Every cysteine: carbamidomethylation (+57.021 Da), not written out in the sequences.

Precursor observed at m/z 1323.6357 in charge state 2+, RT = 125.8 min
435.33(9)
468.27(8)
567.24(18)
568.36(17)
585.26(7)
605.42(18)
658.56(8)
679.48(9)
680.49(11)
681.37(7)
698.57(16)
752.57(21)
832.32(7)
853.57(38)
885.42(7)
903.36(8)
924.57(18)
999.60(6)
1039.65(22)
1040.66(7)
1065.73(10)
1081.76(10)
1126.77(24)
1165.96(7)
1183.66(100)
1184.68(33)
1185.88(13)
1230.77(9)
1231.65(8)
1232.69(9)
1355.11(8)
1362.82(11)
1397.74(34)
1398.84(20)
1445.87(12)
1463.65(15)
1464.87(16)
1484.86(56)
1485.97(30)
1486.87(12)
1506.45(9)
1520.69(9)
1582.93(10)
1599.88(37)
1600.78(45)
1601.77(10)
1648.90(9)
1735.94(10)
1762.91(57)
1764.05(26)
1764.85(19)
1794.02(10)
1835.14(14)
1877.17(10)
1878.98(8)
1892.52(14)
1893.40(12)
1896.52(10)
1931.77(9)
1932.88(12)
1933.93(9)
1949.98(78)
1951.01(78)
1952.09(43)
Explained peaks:
y12: 1183.66
y17: 1762.91
y15: 1484.86
y16 13C: 1600.78
y8: 853.57
y16: 1599.88
y14: 1397.74
y12 13C: 1184.68
y15 13C: 1485.97
y17 13C: 1764.05
y11: 1126.77
y10: 1039.65
y7: 752.57
y14 13C: 1398.84
y6: 605.42
y9: 924.57
b6: 698.57
b13-H2O: 1445.87
b6-H2O: 680.49
b12: 1362.82
b17: 1794.02
y16-NH3: 1582.93
b11-NH3: 1232.69
y4: 435.33
b14: 1520.69
b4-H2O: 468.27
b5: 585.26
y10 13C: 1040.66
Matches:
* ENEIVIGEYDSLTGSDATFGLSSNK - fairly confident
Molecular formula: C113H176N28O45 | Monoisotopic mass: 2645.2344 Da | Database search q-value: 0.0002

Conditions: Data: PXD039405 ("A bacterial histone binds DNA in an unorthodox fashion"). Experimental condition: organism: Bdellovibrio bacteriovorus; material: cells; extract: sucrose gradient top fraction (soluble cytosolic proteins); method: LTQ Orbitrap Velos, CID, 120 min stepped gradient. Peptides were generated by digestion with trypsin. Which fragmentation method? CID. Expect fragment mass errors of up to 0.5 m/z.